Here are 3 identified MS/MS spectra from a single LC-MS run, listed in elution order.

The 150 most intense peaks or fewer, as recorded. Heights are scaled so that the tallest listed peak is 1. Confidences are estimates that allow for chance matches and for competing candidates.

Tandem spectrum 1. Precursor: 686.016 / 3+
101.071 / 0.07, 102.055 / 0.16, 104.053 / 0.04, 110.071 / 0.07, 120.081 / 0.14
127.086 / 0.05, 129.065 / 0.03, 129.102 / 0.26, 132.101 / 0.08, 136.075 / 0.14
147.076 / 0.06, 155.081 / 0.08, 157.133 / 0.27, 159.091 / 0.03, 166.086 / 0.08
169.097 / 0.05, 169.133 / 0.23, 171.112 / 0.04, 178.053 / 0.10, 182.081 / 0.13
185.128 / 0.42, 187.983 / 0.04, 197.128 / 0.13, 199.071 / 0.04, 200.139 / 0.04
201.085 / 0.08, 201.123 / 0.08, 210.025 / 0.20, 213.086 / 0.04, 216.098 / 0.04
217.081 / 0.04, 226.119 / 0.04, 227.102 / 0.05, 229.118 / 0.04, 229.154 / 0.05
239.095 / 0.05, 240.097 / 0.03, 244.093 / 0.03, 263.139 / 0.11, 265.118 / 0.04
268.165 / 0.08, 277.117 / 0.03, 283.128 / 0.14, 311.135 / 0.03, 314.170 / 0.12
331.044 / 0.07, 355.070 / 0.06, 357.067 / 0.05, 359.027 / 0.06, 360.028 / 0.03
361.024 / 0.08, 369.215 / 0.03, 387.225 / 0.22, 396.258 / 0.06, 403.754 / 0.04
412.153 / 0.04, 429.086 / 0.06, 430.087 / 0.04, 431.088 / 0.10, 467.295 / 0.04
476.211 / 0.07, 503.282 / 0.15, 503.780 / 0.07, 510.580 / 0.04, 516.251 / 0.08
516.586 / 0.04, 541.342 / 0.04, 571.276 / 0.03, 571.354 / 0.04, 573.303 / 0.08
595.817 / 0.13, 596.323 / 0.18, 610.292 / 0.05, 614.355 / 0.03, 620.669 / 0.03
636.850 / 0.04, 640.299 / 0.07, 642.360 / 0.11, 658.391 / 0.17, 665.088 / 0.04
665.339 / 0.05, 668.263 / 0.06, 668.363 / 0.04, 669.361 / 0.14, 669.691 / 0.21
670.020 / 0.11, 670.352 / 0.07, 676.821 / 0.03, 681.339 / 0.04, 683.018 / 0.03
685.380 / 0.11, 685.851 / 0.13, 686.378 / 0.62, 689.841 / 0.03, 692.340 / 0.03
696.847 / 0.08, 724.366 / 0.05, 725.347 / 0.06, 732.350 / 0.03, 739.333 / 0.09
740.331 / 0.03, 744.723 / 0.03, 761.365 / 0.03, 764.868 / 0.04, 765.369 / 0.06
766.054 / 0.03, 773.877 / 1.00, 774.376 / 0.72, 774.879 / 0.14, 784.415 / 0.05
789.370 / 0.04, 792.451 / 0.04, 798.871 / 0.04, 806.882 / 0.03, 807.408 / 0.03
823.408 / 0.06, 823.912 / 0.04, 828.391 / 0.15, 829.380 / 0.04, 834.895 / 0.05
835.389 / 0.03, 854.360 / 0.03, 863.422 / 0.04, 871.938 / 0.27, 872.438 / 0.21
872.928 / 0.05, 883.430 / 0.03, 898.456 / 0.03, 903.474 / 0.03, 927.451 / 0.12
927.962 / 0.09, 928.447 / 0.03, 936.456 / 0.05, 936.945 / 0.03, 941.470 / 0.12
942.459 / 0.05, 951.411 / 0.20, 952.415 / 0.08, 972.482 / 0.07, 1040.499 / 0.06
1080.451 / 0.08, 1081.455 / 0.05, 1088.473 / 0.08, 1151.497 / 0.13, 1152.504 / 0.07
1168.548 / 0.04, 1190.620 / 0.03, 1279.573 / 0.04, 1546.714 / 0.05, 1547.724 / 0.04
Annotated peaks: [(182.08, "y1"), (610.29, "y5"), (739.33, "y6"), (854.36, "y7"), (951.41, "y8"), (476.21, "y8++"), (1080.45, "y9"), (1151.50, "y10"), (1279.57, "y11"), (640.30, "y11++"), (696.85, "y12++"), (725.35, "y13++"), (773.88, "y14++"), (823.41, "y15++"), (871.94, "y16++"), (936.46, "y17++"), (185.13, "b2"), (314.17, "b3"), (764.87, "y14-H2O++"), (765.37, "y14-NH3++"), (863.42, "y16-NH3++"), (927.45, "y17-H2O++"), (157.13, "a2"), (268.17, "internal-PGI"), (396.26, "internal-PGIK"), (467.30, "internal-PGIKA"), (102.06, "immonium E"), (136.08, "immonium Y"), (740.33, "y6 M+1"), (774.38, "y14++ M+1"), (774.88, "y14++ M+2"), (823.91, "y15++ M+1"), (872.44, "y16++ M+1"), (952.42, "y8 M+1"), (1081.46, "y9 M+1"), (1152.50, "y10 M+1")]
Possible peptides: {"LAEPVPGIKAEPDESNARY": 0.99}

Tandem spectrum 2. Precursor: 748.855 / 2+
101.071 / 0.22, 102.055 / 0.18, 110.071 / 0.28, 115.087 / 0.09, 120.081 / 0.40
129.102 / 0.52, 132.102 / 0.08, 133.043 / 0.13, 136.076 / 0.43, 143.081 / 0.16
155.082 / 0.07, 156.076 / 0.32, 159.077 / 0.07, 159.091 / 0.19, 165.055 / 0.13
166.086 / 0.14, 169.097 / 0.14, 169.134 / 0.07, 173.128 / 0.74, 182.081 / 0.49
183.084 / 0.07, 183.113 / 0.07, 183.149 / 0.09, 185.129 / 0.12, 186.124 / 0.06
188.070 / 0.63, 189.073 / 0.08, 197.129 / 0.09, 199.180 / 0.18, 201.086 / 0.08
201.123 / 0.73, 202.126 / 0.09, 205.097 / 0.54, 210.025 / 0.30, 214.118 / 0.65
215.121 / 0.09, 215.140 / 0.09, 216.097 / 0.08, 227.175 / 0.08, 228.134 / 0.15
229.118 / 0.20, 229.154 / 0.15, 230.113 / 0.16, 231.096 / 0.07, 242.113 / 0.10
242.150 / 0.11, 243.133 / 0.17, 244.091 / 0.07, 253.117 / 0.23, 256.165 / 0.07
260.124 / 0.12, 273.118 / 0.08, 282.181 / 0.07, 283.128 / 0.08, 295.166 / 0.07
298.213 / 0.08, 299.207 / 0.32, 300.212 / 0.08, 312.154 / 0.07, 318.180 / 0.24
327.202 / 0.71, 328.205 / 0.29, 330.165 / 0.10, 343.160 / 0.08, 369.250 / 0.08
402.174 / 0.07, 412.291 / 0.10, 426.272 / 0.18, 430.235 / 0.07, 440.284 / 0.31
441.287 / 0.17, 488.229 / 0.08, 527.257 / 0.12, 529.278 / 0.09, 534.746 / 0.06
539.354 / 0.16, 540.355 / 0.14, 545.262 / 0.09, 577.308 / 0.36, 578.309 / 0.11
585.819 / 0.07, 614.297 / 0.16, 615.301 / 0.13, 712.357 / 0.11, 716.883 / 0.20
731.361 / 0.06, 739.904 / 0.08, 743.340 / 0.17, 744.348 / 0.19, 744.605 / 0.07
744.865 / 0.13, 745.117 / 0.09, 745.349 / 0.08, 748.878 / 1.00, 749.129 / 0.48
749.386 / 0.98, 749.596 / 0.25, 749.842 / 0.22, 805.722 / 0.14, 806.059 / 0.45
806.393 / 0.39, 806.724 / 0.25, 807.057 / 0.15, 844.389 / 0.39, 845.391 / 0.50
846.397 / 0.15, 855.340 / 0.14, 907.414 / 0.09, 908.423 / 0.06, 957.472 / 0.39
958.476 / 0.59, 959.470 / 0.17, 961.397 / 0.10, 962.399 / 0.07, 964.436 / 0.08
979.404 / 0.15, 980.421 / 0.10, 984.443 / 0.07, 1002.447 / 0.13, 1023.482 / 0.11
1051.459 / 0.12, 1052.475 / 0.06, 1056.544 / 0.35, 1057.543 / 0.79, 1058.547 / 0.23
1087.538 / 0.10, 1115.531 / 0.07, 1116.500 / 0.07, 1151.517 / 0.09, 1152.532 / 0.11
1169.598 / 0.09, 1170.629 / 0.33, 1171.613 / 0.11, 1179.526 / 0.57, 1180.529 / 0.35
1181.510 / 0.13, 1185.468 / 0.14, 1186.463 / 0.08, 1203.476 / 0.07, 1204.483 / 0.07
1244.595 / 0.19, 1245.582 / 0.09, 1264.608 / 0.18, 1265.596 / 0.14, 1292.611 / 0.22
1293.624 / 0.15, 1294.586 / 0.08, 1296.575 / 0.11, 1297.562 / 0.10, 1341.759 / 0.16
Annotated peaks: [(205.10, "y1"), (318.18, "y2"), (1296.58, "y10"), (201.12, "b2"), (330.17, "b3"), (907.41, "b7"), (964.44, "b8"), (1051.46, "b9"), (1179.53, "b10"), (1292.61, "b11"), (183.11, "b2-H2O"), (312.15, "b3-H2O"), (173.13, "a2"), (1264.61, "a11"), (101.07, "immonium Q"), (102.06, "immonium E"), (136.08, "immonium Y"), (159.09, "immonium W"), (202.13, "b2 M+1"), (908.42, "b7 M+1"), (1180.53, "b10 M+1"), (1293.62, "b11 M+1")]
Possible peptides: {"TVEYREEGSQIW": 0.99}

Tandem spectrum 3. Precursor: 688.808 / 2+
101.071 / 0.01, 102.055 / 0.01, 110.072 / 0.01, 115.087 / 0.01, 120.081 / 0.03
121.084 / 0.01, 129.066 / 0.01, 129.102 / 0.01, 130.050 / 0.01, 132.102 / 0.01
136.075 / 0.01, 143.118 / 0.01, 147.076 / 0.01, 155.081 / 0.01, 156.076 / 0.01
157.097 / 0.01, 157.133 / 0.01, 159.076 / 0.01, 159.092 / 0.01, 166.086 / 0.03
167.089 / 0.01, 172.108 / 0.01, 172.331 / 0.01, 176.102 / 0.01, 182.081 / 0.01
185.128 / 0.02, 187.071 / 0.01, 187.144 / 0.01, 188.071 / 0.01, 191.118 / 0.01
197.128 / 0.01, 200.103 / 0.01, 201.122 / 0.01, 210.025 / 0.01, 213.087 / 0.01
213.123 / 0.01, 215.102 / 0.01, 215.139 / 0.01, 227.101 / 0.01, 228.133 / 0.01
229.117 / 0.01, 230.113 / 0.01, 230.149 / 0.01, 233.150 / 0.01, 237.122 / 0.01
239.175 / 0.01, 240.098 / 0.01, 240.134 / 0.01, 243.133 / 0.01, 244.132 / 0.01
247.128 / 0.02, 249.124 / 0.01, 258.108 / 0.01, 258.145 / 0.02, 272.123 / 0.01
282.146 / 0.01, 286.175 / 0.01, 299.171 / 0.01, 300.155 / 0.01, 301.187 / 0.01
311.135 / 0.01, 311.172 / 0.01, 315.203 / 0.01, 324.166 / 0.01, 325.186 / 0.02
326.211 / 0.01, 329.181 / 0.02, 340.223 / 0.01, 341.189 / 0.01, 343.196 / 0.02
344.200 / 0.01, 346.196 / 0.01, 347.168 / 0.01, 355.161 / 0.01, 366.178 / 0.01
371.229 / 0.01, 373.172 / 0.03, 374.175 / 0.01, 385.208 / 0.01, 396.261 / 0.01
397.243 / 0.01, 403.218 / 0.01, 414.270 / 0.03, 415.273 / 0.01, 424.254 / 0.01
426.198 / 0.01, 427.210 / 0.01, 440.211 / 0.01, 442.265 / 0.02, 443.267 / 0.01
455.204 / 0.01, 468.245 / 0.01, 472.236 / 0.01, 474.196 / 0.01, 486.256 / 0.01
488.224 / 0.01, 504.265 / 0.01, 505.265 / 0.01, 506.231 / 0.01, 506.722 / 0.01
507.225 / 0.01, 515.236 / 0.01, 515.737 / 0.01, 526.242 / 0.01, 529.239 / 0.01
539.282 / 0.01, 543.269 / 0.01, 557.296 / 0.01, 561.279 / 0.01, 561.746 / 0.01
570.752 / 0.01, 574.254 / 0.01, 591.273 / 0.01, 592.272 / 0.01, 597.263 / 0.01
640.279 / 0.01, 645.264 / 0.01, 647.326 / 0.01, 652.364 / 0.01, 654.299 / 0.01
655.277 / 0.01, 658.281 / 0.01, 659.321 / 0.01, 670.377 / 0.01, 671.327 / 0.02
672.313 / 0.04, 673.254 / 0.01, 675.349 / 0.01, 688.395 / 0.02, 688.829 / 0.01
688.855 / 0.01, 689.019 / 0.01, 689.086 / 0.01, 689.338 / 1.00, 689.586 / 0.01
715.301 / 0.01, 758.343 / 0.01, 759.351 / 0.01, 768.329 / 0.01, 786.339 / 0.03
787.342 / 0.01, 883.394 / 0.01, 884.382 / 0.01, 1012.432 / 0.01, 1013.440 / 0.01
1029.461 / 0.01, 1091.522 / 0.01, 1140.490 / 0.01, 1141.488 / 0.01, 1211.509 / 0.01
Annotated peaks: [(166.09, "y1"), (237.12, "y2"), (591.27, "y5"), (129.07, "b2"), (258.11, "b3"), (673.25, "b6"), (786.34, "b7"), (883.39, "b8"), (1012.43, "b9"), (506.72, "b9++"), (1140.49, "b10"), (570.75, "b10++"), (347.17, "y3-H2O"), (574.25, "y5-NH3"), (240.10, "b3-H2O"), (768.33, "b7-H2O"), (561.75, "b10-H2O++"), (597.26, "b11-H2O++"), (101.07, "a2"), (230.11, "a3"), (645.26, "a6"), (758.34, "a7"), (355.16, "internal-PEQ"), (366.18, "internal-DHL"), (426.20, "internal-PEQA"), (468.25, "internal-LPEQ"), (529.24, "internal-YDHL"), (102.06, "immonium E"), (110.07, "immonium H"), (120.08, "immonium F"), (136.08, "immonium Y"), (121.08, "immonium F M+1"), (167.09, "y1 M+1"), (507.23, "b9++ M+1"), (759.35, "a7 M+1"), (787.34, "b7 M+1"), (1013.44, "b9 M+1"), (1141.49, "b10 M+1")]
Possible peptides: {"AGEYDHLPEQAF": 0.99}

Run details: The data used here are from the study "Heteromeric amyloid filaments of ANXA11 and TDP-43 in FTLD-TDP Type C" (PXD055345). Material from Homo sapiens was analysed. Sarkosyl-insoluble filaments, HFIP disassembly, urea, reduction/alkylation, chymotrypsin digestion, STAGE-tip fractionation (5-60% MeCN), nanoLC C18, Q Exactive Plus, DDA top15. Sample conditions: material: prefrontal cortex, sarkosyl-insoluble filament extract; clinical group: FTLD-TDP type C; extract: sarkosyl-insoluble, chymotrypsin digest; fraction: 1. Protein cleavage by chymotrypsin. Acquisition details: instrument Q Exactive Plus, fragmentation HCD.